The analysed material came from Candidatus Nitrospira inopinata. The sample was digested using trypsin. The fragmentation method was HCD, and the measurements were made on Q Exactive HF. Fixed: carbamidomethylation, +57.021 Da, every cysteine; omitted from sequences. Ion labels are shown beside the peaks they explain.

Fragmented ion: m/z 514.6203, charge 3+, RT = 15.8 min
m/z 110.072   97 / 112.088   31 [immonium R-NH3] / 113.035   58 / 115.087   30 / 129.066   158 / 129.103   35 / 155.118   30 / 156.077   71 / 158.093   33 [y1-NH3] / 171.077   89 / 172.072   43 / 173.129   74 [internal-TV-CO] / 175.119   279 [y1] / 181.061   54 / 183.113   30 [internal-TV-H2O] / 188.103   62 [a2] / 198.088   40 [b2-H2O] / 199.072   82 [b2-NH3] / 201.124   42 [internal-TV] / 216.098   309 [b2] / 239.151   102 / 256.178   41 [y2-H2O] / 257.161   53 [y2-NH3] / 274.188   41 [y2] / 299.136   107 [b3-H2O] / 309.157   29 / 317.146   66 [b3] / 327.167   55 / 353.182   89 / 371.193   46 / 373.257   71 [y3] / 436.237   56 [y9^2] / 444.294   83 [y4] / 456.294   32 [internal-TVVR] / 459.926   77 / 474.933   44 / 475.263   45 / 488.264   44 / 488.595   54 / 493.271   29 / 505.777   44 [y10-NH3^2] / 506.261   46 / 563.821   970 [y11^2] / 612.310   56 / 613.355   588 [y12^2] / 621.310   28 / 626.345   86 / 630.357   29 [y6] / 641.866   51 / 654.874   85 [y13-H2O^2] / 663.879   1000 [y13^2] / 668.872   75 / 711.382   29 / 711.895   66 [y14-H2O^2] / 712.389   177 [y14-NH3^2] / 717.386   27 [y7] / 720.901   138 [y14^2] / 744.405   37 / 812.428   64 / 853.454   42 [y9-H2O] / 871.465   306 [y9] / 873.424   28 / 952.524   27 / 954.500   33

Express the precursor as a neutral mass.
Computed: 1540.839 Da. Method: (m/z − 1.00728) × 3.

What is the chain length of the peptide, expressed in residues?
15 residues.

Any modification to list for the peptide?
None.

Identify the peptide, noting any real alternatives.
TNTVVRPGSDAAVVR
ID confidence: 99%

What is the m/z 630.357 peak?
m/z 630.357: y6, the last 6 residues (DAAVVR), charge 1+.

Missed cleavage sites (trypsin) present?
No missed sites.

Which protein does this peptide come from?
Phosphoribosylformylglycinamidine synthase subunit PurL (purL, A0A0S4KUH1), residues 428 to 442.

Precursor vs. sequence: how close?
The calculated m/z equals 514.6180; accordingly, the error equals +4.5 ppm.